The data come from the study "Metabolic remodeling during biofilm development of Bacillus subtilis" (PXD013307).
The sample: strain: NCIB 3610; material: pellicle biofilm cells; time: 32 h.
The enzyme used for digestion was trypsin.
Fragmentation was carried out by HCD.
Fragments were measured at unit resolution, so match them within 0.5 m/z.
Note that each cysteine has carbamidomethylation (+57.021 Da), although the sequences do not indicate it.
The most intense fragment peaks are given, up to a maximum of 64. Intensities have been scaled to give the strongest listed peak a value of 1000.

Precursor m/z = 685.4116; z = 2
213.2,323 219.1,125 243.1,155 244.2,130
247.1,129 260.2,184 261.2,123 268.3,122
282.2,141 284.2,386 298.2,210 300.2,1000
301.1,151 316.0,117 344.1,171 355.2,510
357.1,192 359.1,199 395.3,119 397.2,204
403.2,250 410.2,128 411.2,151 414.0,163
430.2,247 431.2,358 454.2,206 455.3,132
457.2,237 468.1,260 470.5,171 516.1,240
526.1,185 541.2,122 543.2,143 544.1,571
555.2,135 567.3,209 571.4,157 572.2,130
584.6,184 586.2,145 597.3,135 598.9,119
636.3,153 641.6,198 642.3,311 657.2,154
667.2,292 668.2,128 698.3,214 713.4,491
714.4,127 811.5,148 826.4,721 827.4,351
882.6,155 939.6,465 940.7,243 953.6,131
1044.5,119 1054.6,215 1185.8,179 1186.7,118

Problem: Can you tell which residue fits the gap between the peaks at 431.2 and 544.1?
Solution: The peaks are 112.9 apart, matching leucine or isoleucine (L/I) with residue mass 113.1.

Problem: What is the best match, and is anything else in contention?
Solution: SPDMLIAVLAVLK 99%

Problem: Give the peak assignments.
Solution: y2 = 260.2, y3 = 359.1, y4 = 430.2, y5 = 543.2, y6 = 642.3, y7 = 713.4, y8 = 826.4, y9 = 939.6, y9^2 = 470.5, y11 = 1185.8, b3 = 300.2, b4 = 431.2, b5 = 544.1, b6 = 657.2, y2-NH3 = 243.1, b5-H2O = 526.1, a4 = 403.2, a5 = 516.1, y8^2 or b4-NH3 = 414.0, y7+i = 714.4, y9+i = 940.7, y11+i = 1186.7

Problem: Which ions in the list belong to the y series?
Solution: y2, y3, y4, y5, y6, y7, y8, y9 and y11.

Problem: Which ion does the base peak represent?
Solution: For m/z 300.2, the assignment is b3: the first 3 residues (SPD), charge 1+.